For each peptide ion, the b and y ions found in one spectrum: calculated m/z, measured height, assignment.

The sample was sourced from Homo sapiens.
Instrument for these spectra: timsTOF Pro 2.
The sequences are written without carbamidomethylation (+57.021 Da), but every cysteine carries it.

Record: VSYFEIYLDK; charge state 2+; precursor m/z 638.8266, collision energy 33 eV
538.287   100 (y4)
1177.578   74 (y9)
1090.546   66 (y8)
651.371   61 (y5)
739.366   61 (b6)
350.171   51 (b3)
780.414   48 (y6)
1015.513   46 (b8)
927.482   44 (y7)
375.224   26 (y3)
626.282   13 (b5)

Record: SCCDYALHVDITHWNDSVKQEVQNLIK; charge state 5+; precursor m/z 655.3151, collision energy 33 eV
248.070   100 (b2)
487.324   91 (y4)
550.327   65 (y9++)
615.382   51 (y5)
718.303   44 (b12++)
971.552   44 (y8)
843.493   39 (y7)
1285.747   21 (y11)
611.237   19 (b10++)
667.779   18 (b11++)
714.451   18 (y6)

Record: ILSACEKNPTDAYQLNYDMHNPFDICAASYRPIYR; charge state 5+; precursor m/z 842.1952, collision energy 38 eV
990.481   100 (y16++)
921.951   89 (y15++)
548.799   85 (y9++)
991.470   82 (b17++)
1056.001   80 (y17++)
507.258   73 (b9++)
864.930   58 (y14++)
685.356   57 (y11++)
1252.068   53 (y20++)
1113.515   49 (y18++)
1369.704   45 (y11)
227.175   36 (b2)
916.456   27 (b8)

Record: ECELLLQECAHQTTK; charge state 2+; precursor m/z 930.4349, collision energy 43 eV
419.123   100 (b3)
1215.579   67 (y10)
1102.495   60 (y9)
845.393   46 (y7)
1328.663   32 (y11)
614.326   29 (y5)
974.436   27 (y8)
685.363   24 (y6)
477.267   12 (y4)
758.375   12 (b6)
645.291   11 (b5)

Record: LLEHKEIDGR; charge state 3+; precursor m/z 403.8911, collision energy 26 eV
589.294   100 (y5)
427.728   51 (y7++)
717.389   50 (y6)
347.167   39 (y3)
983.490   30 (y8)
548.791   26 (y9++)
232.140   9 (y2)
460.251   9 (y4)

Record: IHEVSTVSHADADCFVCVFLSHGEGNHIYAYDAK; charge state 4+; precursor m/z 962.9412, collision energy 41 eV
588.786   100 (b11++)
761.833   90 (b14++)
681.818   79 (b13++)
1040.981   79 (y18++)
531.272   72 (b10++)
843.425   72 (y7)
1244.065   56 (y21++)
835.367   51 (b15++)
1087.985   51 (b19++)
766.409   50 (b7)
495.754   45 (b9++)
496.240   45 (y4)
1301.578   41 (y22++)
567.277   40 (y5)
1188.043   37 (b21++)
380.193   36 (b3)
566.293   31 (b5)
479.261   29 (b4)
730.341   29 (y6)
251.150   27 (b2)
1014.451   26 (b18++)
1394.610   26 (y24++)
333.177   14 (y3)
1090.515   14 (y19++)
1337.612   13 (y12)
1430.129   13 (y25++)
1542.174   13 (y27++)

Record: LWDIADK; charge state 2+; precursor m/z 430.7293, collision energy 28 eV
561.288   100 (y5)
333.177   51 (y3)
747.367   51 (y6)
446.261   35 (y4)
415.198   34 (b3)
300.171   30 (b2)

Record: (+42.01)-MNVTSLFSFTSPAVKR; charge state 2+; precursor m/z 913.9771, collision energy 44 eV
387.170   100 (b3)
488.217   91 (b4)
575.249   88 (b5)
688.333   86 (b6)
570.372   68 (y5)
1339.737   62 (y12)
758.452   58 (y7)
835.402   54 (b7)
288.101   49 (b2)
657.404   46 (y6)
1252.705   41 (y11)
992.552   32 (y9)
1440.785   28 (y13)
1139.621   18 (y10)
1170.550   16 (b10)
905.520   14 (y8)
1539.853   14 (y14)

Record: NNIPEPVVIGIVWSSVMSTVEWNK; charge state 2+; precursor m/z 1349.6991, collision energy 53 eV
342.177   100 (b3)
863.462   88 (b8)
447.235   35 (y3)
863.426   34 (y7)
675.346   15 (y5)
1146.652   15 (b11)

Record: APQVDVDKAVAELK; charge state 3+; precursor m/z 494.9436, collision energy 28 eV
559.345   100 (y5)
512.277   95 (b10++)
612.317   74 (b12++)
396.224   70 (b4)
460.277   67 (y4)
630.382   67 (y6)
486.790   57 (y9++)
260.197   41 (y2)
758.477   33 (y7)
389.239   31 (y3)
873.504   30 (y8)
1186.668   27 (y11)
725.346   14 (b7)
593.838   12 (y11++)

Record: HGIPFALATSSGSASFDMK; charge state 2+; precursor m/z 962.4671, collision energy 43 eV
736.414   100 (b7)
308.172   60 (b3)
908.499   51 (b9)
623.330   27 (b6)
929.403   22 (y9)

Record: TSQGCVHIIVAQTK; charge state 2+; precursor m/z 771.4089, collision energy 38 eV
376.219   100 (y3)
546.325   96 (y5)
248.160   85 (y2)
772.493   58 (y7)
447.256   45 (y4)
317.146   37 (b3)
909.552   37 (y8)
996.493   37 (b9)
1008.620   37 (y9)
770.325   36 (b7)
1166.599   33 (b11)
1225.672   31 (y11)
1294.657   31 (b12)
633.266   30 (b6)
659.409   30 (y6)
1095.562   21 (b10)
883.409   15 (b8)
1168.651   15 (y10)

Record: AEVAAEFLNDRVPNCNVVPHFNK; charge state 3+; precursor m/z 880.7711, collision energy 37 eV
642.336   100 (y5)
571.272   86 (b6)
201.087   83 (b2)
371.193   68 (b4)
663.325   62 (y11++)
1035.521   62 (y17++)
1100.042   51 (y18++)
1135.560   50 (y19++)
300.155   46 (b3)
945.468   46 (b9)
1220.613   45 (y21++)
905.444   44 (y15++)
321.672   37 (y5++)
658.336   37 (b12++)
442.230   36 (b5)
831.425   36 (b8)
545.283   34 (y4)
790.909   34 (y13++)
999.989   34 (b18++)
408.224   31 (y3)
848.423   31 (y14++)
950.455   31 (b17++)
1325.642   31 (y11)
1114.546   30 (y9)
961.986   27 (y16++)
1171.079   26 (y20++)
371.206   26 (y6++)
741.404   21 (y6)
1315.664   21 (b12)
261.156   17 (y2)
718.341   17 (b7)
608.801   16 (b11++)
1216.596   9 (b11)
954.516   8 (y8)
1526.760   7 (b14)
1580.811   7 (y13)
1686.790   7 (b15)

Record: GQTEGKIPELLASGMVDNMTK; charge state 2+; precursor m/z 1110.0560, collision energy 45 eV
714.378   100 (b7)
940.473   55 (b9)
1408.681   38 (y13)
473.199   26 (b5)
1505.734   23 (y14)
493.244   22 (y4)
895.401   22 (y8)
1053.470   14 (y10)
1053.557   13 (b10)
1279.638   11 (y12)